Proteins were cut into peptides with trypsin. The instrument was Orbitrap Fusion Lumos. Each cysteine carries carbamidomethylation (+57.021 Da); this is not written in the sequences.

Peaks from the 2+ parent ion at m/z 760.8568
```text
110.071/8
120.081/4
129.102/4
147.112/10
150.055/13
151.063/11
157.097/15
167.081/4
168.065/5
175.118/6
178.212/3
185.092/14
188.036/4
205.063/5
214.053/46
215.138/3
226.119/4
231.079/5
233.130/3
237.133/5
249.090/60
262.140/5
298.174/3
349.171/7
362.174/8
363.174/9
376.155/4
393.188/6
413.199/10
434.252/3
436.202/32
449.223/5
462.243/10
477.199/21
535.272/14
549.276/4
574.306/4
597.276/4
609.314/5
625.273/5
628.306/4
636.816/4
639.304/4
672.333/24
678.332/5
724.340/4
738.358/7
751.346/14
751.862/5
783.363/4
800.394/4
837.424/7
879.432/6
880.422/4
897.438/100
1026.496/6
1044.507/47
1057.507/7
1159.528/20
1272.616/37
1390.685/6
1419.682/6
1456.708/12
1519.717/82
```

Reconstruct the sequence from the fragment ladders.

Taking the precursor at m/z 760.8568 with its charge of 2+, we get a neutral mass of 1519.699 Da.

y ladder, starting at 19.018 for water plus a proton, read from the C-terminus:
y1 147.112: +128.094 = K
y2 262.140: +115.028 = D
y3 349.171: +87.031 = S
y4 436.202: +87.031 = S
y5 535.272: +99.070 = V
y6 672.333: +137.061 = H
y7 800.394: +128.061 = Q
y8 897.438: +97.044 = P
y9 1044.507: +147.069 = F
y10 1159.528: +115.021 = D
y11 1272.616: +113.088 = L/I
What remains between the final y ion and the whole peptide (MH+)? 248.09 = a mass that would fit M(+15.99) + T

b ions, from the N-terminus, starting at a proton (1.007):
b2 249.090: +248.083 = a mass that would fit M(+15.99) + T
b3 362.174: +113.084 = L/I
b4 477.199: +115.025 = D

So far the sequence reads <gap 248.083>LDFPQHVSSDK, with masses in place of the unread parts. I and L are not distinguished.

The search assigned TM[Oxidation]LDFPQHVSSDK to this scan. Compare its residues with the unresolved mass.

TM[Oxidation] weighs 248.083, for the gap of 248.083.
The peptide's calculated mass is 1519.698 Da.

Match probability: 0.99
Assigned peaks: 110.071 H immonium | 120.081 F immonium | 129.102 y1-H2O+ | 147.112 y1+ | 185.092 b2-CH4SO+ | 226.119 int PQ | 231.079 b2-H2O+ | 237.133 int HV | 249.090 b2+ | 262.140 y2+ | 298.174 b3-CH4SO+ | 349.171 y3+ | 362.174 b3+ | 363.174 int PQH | 376.155 int M[Oxidation]LD | 413.199 b4-CH4SO+ | 436.202 y4+ | 449.223 y8++ | 462.243 int PQHV | 477.199 b4+ | 535.272 y5+ | 549.276 int PQHVS | 628.306 y11-NH3++ | 636.816 y11++ | 672.333 y6+ | 783.363 y7-NH3+ | 800.394 y7+ | 879.432 y8-H2O+ | 880.422 y8-NH3+ | 897.438 y8+ | 1026.496 y9-H2O+ | 1044.507 y9+ | 1159.528 y10+ | 1272.616 y11+